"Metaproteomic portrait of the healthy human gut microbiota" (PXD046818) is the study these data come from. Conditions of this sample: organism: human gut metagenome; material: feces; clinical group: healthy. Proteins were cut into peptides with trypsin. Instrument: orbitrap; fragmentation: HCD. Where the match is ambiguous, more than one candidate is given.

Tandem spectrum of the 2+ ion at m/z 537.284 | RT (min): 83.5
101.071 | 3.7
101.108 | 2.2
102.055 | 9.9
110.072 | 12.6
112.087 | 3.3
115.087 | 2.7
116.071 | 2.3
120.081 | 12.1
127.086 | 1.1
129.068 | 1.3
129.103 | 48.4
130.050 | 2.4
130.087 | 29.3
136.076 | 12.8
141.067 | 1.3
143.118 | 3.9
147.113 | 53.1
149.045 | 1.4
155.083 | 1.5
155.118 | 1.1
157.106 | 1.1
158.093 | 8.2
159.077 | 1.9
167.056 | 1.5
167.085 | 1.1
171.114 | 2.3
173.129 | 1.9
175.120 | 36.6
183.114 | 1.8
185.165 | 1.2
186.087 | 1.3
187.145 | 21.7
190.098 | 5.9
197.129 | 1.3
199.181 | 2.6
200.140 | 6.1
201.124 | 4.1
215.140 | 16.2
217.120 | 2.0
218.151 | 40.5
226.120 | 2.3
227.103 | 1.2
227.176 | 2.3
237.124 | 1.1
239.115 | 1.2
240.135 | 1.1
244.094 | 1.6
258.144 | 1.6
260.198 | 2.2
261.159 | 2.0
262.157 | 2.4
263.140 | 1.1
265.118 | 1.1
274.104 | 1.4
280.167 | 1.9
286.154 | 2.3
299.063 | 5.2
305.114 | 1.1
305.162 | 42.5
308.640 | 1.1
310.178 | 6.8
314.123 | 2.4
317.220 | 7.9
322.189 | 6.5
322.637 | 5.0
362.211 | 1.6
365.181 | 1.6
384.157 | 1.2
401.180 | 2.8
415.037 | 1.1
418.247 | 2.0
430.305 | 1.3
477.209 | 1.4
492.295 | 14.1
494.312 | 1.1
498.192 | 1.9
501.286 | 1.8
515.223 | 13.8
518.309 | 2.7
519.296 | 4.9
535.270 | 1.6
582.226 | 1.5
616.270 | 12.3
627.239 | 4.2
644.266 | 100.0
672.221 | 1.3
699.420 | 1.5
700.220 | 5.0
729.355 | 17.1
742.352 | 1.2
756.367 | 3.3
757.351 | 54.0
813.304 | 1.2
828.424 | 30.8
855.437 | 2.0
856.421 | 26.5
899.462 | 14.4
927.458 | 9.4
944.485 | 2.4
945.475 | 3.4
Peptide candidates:
#1 (fo)-TRDNEIVAK, probability 0.80
#2 T(fo)RDNEIVAK, probability 0.10
The site of the modification is ambiguous.
Precursor neutral mass: 1072.553 Da
Assigned peaks for the first candidate: 644.27: b5, 757.35: b6, 147.11: y1, 129.10: y1-H2O, 218.15: y2, 828.42: a7, 130.09: y1-NH3, 856.42: b7, 729.36: a6, 899.46: a8, 515.22: b4, 616.27: a5, 102.06: a1, 927.46: b8, 317.22: y3, 200.14: y2-H2O, 322.64: b5^2+, 627.24: b5-NH3, 201.12: y2-NH3, 143.12: internal-VA-CO, 112.09: immonium R-NH3, 401.18: b3, 314.12: b5-NH3^2+, 130.05: b1, 171.11: internal-VA, 286.15: b2, 101.11: immonium K, 498.19: b4-NH3, 244.09: internal-NE, 430.31: y4, 384.16: b3-NH3